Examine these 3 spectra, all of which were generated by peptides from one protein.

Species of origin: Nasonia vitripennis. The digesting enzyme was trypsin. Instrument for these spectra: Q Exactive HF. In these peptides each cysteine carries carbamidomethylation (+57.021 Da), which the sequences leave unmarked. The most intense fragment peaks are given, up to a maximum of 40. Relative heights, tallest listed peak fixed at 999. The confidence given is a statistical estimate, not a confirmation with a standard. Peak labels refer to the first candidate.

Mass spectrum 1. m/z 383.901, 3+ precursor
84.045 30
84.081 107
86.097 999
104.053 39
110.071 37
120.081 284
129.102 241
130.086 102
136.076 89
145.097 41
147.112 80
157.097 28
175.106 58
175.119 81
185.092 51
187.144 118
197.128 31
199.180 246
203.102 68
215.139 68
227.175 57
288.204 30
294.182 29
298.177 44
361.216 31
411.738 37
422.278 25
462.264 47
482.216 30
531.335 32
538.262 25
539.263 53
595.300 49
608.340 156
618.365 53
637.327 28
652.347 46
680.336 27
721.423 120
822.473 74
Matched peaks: y1 +K = 147.112 | y2 +F = 294.182 | y3 +K = 422.278 | y5 +GE = 608.340 | y6 +L = 721.423 | y6²⁺ = 361.216 | y7 +T = 822.473 | y7²⁺ = 411.738 | y8²⁺ +T = 462.264 | b2 +IL = 227.175 | y1-H2O = 129.102 | y1-NH3 = 130.086 | a2 = 199.180 | int(TT-CO) = 175.106 | int(TT-H2O) = 185.092 | int(LT-CO) = 187.144 | int(LT-H2O) = 197.128 | int(TT) = 203.102 | int(LT) = 215.139 | imm(E-H2O) = 84.045 | imm(K-NH3) = 84.081 | imm(L/I) = 86.097 | imm(F) = 120.081
Possible sequences:
  ILTTLGEKFK, secure

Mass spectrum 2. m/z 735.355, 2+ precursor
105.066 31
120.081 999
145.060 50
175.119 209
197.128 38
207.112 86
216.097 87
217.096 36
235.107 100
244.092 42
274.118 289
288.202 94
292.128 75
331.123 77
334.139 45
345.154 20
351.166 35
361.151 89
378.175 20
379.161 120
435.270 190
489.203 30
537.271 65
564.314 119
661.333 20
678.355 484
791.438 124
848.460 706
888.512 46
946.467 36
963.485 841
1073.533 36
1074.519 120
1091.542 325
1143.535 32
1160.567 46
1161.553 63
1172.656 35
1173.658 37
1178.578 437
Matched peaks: y1 +R = 175.119 | y2 +L = 288.202 | y3 +F = 435.270 | y4 +E = 564.314 | y5 +N = 678.355 | y6 +I = 791.438 | y7 +G = 848.460 | y8 +D = 963.485 | y9 +Q = 1091.542 | y10 +S = 1178.578 | b2 +GS = 145.060 | b3 +F = 292.128 | b4 +S = 379.161 | y5-NH3 = 661.333 | y8-NH3 = 946.467 | y9-H2O = 1073.533 | y9-NH3 = 1074.519 | y9-H2O²⁺ = 537.271 | y10-H2O = 1160.567 | y10-NH3 = 1161.553 | b3-H2O = 274.118 | b4-H2O = 361.151 | b5-H2O = 489.203 | a4 = 351.166 | int(SF-CO) = 207.112 | int(SQ) = 216.097 | int(SF-H2O) = 217.096 | int(SF) = 235.107 | int(QD) = 244.092 | int(SQD) = 331.123 | imm(F) = 120.081
Possible sequences:
  GSFSQDGINEFLR, secure

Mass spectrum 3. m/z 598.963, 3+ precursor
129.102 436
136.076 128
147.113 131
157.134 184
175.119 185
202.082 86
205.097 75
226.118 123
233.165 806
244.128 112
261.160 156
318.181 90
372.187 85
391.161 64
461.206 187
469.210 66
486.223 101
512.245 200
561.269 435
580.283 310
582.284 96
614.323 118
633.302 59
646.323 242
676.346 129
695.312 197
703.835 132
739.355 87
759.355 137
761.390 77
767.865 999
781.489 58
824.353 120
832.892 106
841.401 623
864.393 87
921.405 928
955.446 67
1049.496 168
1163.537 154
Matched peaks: y1 +R = 175.119 | y5 = 580.283 | y6 +D = 695.312 | y7 +E = 824.353 | y8 +P = 921.405 | y8²⁺ = 461.206 | y9 +K = 1049.496 | y10 +N = 1163.537 | y11²⁺ +K = 646.323 | y12²⁺ +D = 703.835 | y13²⁺ +A = 739.355 | y14²⁺ +G = 767.865 | y14³⁺ = 512.245 | y15²⁺ +F = 841.401 | y15³⁺ = 561.269 | b2 +IF = 261.160 | b3 +G = 318.181 | y14-NH3²⁺ = 759.355 | y15-NH3²⁺ = 832.892 | a2 = 233.165 | int(FG) = 205.097 | int(DK) = 244.128 | int(GADK) = 372.187 | int(FGAD) = 391.161 | imm(Y) = 136.076
Possible sequences:
  IFGADKNKPEDYNGAR, secure

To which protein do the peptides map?
Protein disulfide-isomerase A6 homolog (100113567, A0A7M7LJ81).

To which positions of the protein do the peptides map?
IFGADKNKPEDYNGAR (104-119), ILTTLGEKFK (318-327), GSFSQDGINEFLR (373-385).

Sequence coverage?
Coverage 9% (39/437 residues).